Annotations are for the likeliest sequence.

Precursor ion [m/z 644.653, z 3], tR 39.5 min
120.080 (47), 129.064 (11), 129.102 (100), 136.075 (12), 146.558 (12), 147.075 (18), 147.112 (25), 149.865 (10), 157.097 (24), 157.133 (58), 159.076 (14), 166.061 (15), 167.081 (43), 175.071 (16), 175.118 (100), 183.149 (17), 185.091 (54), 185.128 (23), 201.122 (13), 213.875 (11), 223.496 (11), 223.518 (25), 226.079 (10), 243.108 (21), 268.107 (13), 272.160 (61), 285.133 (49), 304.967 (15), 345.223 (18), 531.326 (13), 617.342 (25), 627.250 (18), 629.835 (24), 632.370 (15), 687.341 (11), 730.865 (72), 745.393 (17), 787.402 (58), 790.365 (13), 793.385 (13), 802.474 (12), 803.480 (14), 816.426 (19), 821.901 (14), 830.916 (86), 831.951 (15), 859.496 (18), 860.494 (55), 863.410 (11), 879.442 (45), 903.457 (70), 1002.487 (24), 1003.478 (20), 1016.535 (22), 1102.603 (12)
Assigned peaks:
136.075  imm. Y
147.075  a2
175.071  b2
175.118  y1
629.835  y11++
687.341  y12++
730.865  y13++
787.402  y14++
830.916  y15++
Candidate: SSPSLSDSYSHLSGRPVR
Conf.: highly likely, 90%
Alternatives: none found
Calculated mass: 1930.9497 Da | Intensity explained: 25% | Cleavages seen: 7 of 17 | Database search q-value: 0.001 | Protein: GRB10-interacting GYF protein 1 (Gigyf1, Q99MR1) | Protein positions: 863-880 | Species: Mus musculus | Precursor neutral mass: 1930.937 Da | Order not shown by the fragments: S8-V17
Probable second peptide in the scan: SAILSAQSAANVR, charge 2, m/z 644.35; its peaks: b2 159.076, b3 272.160, y7 745.393, y8 816.426, y9 903.457

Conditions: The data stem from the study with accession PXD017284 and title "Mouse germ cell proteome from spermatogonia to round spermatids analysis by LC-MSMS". Source species: Mus musculus. Sample conditions: material: male germ cells; fraction: fraction 4. Digested with trypsin. Spectra were acquired by HCD fragmentation; the instrument was Q Exactive HF.